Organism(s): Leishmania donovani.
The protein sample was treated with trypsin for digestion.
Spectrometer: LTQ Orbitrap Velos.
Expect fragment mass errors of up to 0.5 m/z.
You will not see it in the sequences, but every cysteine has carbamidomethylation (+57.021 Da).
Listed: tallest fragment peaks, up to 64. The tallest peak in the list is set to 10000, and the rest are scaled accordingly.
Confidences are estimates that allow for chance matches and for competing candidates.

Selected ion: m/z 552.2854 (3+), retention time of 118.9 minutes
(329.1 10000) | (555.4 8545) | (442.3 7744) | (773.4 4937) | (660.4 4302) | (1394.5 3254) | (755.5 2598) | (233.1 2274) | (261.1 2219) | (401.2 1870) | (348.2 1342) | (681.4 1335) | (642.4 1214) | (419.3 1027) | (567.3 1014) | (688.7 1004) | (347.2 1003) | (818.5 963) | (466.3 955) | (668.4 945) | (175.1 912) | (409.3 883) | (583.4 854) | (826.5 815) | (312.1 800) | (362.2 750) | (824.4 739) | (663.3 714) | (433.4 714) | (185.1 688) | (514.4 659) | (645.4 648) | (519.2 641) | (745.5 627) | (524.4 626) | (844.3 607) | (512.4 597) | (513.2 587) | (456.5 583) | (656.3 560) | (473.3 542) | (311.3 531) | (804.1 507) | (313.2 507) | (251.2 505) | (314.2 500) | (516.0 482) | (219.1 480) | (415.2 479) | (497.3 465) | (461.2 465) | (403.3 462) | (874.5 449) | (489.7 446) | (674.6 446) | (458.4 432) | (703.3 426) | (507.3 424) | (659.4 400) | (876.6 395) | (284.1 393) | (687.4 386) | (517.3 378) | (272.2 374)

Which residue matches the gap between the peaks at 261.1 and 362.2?
The peaks are 101.1 apart, matching threonine (T) with residue mass 101.0.

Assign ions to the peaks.
* 175.1 = y1
* 409.3 = y3
* 466.3 = y4
* 567.3 = y5
* 284.1 = y5²⁺
* 681.4 = y6
* 844.3 = y7
* 583.4 = y10²⁺
* 1394.5 = y12
* 261.1 = b2
* 362.2 = b3
* 663.3 = y6-H2O
* 826.5 = y7-H2O
* 656.3 = b6-H2O
* 233.1 = a2

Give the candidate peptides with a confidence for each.
FLTQALHYNTGFSR
Assignment confidence: almost certain

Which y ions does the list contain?
y1, y3, y4, y5, y6, y7, y10 and y12.